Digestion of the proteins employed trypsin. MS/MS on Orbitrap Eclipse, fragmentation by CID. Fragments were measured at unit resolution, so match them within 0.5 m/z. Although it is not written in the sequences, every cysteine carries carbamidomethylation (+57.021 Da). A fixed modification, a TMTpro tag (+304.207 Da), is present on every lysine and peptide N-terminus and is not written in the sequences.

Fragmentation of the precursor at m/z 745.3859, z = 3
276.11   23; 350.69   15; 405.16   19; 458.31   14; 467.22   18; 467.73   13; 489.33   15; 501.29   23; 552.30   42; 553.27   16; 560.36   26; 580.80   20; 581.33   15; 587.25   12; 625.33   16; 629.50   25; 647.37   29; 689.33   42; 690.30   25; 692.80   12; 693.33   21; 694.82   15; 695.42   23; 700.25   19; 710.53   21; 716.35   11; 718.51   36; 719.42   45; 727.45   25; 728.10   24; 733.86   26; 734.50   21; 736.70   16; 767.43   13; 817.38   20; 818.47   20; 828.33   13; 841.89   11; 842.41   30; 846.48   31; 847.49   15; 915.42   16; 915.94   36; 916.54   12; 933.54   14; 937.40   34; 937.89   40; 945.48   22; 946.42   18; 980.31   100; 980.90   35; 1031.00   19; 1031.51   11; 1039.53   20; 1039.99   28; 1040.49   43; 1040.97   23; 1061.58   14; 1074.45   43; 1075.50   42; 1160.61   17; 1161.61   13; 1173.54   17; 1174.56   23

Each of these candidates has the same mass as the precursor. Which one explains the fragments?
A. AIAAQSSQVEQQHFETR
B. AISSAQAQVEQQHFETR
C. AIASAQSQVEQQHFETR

The answer is C.

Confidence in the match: secure
Fragment matches:
276.11	y2
405.16	y3
489.33	b2
552.30	y4
553.27	y4 M+1
560.36	b3
580.80	b9 2+
587.25	y9 2+
647.37	b4
689.33	y5
690.30	y5 M+1
694.82	y11 2+
718.51	b5
817.38	y6
842.41	b13 2+
846.48	b6
847.49	b6 M+1
915.94	b14 2+
933.54	b7
945.48	y7
980.31	b15 2+
1031.00	b16 2+
1061.58	b8
1074.45	y8
1160.61	b9
1161.61	b9 M+1
1173.54	y9